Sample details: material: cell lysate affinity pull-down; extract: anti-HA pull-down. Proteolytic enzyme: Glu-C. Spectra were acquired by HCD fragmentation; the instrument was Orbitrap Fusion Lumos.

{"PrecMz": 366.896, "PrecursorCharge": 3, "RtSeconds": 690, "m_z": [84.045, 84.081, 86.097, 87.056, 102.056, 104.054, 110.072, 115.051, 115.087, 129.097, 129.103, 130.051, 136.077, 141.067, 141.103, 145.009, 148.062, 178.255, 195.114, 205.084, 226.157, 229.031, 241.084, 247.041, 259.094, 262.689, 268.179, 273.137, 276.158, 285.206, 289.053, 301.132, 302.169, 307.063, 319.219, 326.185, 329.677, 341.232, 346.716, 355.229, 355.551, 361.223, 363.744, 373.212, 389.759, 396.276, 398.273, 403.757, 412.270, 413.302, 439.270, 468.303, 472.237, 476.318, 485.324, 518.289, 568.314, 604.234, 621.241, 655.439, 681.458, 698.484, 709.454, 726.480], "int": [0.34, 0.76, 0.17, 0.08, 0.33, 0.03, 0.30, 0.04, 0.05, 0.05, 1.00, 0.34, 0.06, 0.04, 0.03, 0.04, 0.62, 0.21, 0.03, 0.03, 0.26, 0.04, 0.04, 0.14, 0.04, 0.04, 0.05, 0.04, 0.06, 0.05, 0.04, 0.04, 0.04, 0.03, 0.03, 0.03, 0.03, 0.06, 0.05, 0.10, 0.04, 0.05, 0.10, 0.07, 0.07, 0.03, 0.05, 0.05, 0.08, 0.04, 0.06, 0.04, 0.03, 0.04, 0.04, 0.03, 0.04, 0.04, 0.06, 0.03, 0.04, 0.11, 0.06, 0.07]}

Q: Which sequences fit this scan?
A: KRKKNAPKE
Assignment confidence: 99%
Also possible: nothing close

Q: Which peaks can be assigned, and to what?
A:
148.062,y1+
276.158,y2+
373.212,y3+
285.206,b2+
413.302,b3+
655.439,b5+
726.480,b6+
363.744,b6++
412.270,b7++
476.318,b8++
130.051,y1-H2O+
268.179,b2-NH3+
396.276,b3-NH3+
262.689,b4-NH3++
319.219,b5-H2O++
709.454,b6-NH3+
355.229,b6-NH3++
403.757,b7-NH3++
698.484,a6+
361.223,parent-NH3+++
84.045,immonium E-H2O
84.081,immonium K-NH3
87.056,immonium N
102.056,immonium E

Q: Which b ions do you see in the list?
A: b2, b3, b5, b6, b7 and b8.

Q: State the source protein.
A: Protein LLP homolog (LLPH, Q9BRT6), residues 17 to 25.

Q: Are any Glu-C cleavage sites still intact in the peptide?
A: No.

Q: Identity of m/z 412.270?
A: It is b7++ at m/z 412.270: the first 7 residues (KRKKNAP), charge 2+.